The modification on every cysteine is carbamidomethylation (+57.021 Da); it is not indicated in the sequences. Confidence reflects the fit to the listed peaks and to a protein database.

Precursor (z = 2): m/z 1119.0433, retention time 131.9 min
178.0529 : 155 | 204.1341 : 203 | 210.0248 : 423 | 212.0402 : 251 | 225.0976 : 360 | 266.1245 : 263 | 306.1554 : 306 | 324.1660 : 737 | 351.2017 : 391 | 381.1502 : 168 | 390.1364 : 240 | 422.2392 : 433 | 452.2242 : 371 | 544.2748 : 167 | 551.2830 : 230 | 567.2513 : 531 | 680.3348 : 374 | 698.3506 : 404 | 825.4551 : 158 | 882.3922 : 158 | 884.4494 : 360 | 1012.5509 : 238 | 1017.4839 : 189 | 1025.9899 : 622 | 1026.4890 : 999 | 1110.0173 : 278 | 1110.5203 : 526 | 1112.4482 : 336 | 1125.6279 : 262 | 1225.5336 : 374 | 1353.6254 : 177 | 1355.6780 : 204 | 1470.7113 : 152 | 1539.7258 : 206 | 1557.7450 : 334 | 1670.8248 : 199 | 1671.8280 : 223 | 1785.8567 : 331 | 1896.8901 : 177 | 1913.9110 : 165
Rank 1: SVHQDLSDDDIKSVFEAFGK
Reliability: 99%
Modifications: none
Calculated monoisotopic mass: 2236.0648 Da
Mass error: +3.2 ppm
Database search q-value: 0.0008
Cleavage: one end was not made by the enzyme
Residues the ladder does not order: S1-V2, S13-V14, G19-K20
Fragment matches: y2 at 204.1341; y3 at 351.2017; y4 at 422.2392; y5 at 551.2830; y6 at 698.3506; y8 at 884.4494; y9 at 1012.5509; y10 at 1125.6279; y12 at 1355.6780; y13 at 1470.7113; y14 at 1557.7450; y15 at 1670.8248; y16 at 1785.8567; y17 at 1913.9110; y18(2+) at 1025.9899; b3 at 324.1660; b4 at 452.2242; b5 at 567.2513; b6 at 680.3348; b8 at 882.3922; b10 at 1112.4482; b11 at 1225.5336; b12 at 1353.6254; b14 at 1539.7258; b18(2+) at 1017.4839; y17-17 at 1896.8901; b3-18 at 306.1554; precursor-17(2+) at 1110.5203; internal-HQ at 266.1245; internal-HQD at 381.1502; y18(2+) M+1 at 1026.4890; y15 M+1 at 1671.8280

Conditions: Organisms in this study: Homo sapiens and Mus musculus. Cleaved with trypsin. Run on Q Exactive.